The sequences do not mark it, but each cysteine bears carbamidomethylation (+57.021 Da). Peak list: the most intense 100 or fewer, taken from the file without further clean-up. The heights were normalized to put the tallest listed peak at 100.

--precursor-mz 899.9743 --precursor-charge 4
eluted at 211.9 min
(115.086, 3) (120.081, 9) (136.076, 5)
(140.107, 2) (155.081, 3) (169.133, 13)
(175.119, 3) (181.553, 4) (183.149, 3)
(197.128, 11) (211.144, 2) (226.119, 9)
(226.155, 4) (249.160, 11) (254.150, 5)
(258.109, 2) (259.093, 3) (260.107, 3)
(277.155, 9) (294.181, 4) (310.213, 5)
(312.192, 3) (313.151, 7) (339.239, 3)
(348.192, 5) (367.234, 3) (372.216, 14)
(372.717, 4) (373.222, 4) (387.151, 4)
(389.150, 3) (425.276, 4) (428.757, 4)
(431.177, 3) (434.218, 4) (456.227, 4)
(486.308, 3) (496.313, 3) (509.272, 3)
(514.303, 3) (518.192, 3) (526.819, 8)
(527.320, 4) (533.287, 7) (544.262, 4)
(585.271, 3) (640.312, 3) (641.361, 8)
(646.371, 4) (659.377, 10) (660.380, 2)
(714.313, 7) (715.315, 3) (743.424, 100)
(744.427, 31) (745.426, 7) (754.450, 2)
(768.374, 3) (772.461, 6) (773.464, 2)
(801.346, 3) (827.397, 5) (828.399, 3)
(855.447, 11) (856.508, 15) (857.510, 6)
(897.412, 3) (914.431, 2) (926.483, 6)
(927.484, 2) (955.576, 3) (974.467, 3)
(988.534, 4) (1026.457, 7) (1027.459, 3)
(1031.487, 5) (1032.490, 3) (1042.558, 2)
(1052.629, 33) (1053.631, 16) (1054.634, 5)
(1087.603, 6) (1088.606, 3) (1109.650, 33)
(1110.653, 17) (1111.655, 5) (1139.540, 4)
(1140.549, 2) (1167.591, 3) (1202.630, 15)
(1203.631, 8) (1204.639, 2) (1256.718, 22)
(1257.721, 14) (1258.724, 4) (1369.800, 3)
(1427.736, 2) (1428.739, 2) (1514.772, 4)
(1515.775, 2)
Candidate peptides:
  YIAPTILTDVDPQSPVMQEEIFGPVLPIVCVR (99%)
Mods: only the fixed ones
Formula: C164H262N38O48S2
Precursor error: +0.3 ppm
Cleavages seen: 20 of 31
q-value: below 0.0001
Protein: Aldehyde dehydrogenase, dimeric NADP-preferring (ALDH3A1, P30838)
Precursor neutral mass: 3595.868 Da
Order not shown by the fragments: Y1-I2, P4-I6, T8-D9, P12-Q13, P15-E20, C30-V31
Peak identities:
mz,ion
120.08,imm. F
136.08,imm. Y
155.08,int(GP)
169.13,int(PV-CO)
175.12,y1
183.15,int(LP-CO)
197.13,int(PV)
211.14,int(LP)
226.12,int(PQ)
249.16,a2
254.15,int(GPV)
258.11,int(QE)
259.09,int(EE)
260.11,int(MQ)
277.16,b2
294.18,int(PTI-H2O)
310.21,int(PVL)
312.19,int(PTI)
313.15,int(PQS)
348.19,b3
367.23,int(GPVL)
372.22,y6++
372.72,y6++ iso1
373.22,y6++ iso2
387.15,int(QEE)
389.15,int(MQE)
425.28,int(PTIL)
428.76,y7++
431.18,int(TDVD)
434.22,y3
456.23,int(PVMQ)
509.27,int(PQSPV)
518.19,int(MQEE)
526.82,y9++
527.32,y9++ iso1
533.29,y4
585.27,int(PVMQE)
640.31,int(PQSPVM)
641.36,b6-H2O
646.37,y5
659.38,b6
660.38,b6 iso1
714.31,int(PVMQEE)
715.32,int(PVMQEE) iso1
743.42,y6
744.43,y6 iso1
745.43,y6 iso2
754.45,b7-H2O
772.46,b7
773.46,b7 iso1
856.51,y7
857.51,y7 iso1
955.58,y8
988.53,b9
1052.63,y9
1053.63,y9 iso1
1054.63,y9 iso2
1087.60,b10
1088.61,b10 iso1
1109.65,y10
1110.65,y10 iso1
1111.66,y10 iso2
1202.63,b11
1203.63,b11 iso1
1204.64,b11 iso2
1256.72,y11
1257.72,y11 iso1
1258.72,y11 iso2
1369.80,y12
1427.74,b13
1428.74,b13 iso1
1514.77,b14
1515.78,b14 iso1

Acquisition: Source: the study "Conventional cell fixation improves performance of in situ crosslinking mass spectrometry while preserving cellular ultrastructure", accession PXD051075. The study's record names Escherichia coli and Homo sapiens. Conditions of this sample: strain: A549; material: cells; treatment: no fixation; dose: 1 mM labeling reagent; time: 30 min labeling; medium: Ham's F-12K with 10% FBS. Enzyme used for proteolysis: trypsin. Instrument: Orbitrap Eclipse, HCD.